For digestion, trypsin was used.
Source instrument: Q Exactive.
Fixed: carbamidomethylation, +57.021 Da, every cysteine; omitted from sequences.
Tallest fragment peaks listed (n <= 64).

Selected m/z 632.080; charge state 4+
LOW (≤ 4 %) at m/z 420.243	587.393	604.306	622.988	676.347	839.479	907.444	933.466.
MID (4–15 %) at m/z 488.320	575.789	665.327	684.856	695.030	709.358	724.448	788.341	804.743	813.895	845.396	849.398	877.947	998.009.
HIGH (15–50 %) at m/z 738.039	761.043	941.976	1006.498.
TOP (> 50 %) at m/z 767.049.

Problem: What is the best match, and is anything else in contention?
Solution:
1. IISSIEQKEESRGNDDHVSLIR 99%

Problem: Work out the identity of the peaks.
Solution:
420.243 → y7++
488.320 → y4
587.393 → y5
676.347 → y12-NH3++
684.856 → y12++
724.448 → y6
738.039 → y19+++
767.049 → y20+++
804.743 → y21+++
813.895 → y14++
839.479 → y7
877.947 → y15++
933.466 → y16-NH3++
941.976 → y16++
1006.498 → y17++